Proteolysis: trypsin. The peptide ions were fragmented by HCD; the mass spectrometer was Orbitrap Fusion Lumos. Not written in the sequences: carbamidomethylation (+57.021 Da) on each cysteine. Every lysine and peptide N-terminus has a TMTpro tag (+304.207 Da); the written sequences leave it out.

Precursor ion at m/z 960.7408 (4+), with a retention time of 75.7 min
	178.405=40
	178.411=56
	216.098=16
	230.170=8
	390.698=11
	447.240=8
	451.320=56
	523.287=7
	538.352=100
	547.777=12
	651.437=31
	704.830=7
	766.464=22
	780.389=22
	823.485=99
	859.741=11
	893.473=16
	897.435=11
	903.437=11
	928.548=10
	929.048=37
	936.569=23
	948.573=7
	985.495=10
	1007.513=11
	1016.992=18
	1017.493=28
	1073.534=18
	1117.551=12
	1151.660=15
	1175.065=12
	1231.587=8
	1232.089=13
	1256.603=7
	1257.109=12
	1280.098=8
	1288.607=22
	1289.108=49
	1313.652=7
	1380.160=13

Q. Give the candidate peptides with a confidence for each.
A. AM[Oxidation]EQINSCTALQHLDLSDNNISQIGDLSK (confidence 99%)

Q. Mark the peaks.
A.
internal-SQ: 216.10
y1+: 451.32
b2+: 523.29
y2+: 538.35
y3+: 651.44
y4+: 766.46
b4+: 780.39
y5+: 823.49
b5+: 893.47
y6+: 936.57
b6+: 1007.51
b15++: 1016.99
b15++ 13C: 1017.49
b16++: 1073.53
y8+: 1151.66
b19++: 1231.59
b19++ 13C: 1232.09
b20-NH3++: 1280.10
b20++: 1288.61
b20++ 13C: 1289.11
b22-NH3++: 1380.16

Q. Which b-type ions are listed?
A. b2, b4, b5, b6, b15, b16, b19 and b20.

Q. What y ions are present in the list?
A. y1, y2, y3, y4, y5, y6 and y8.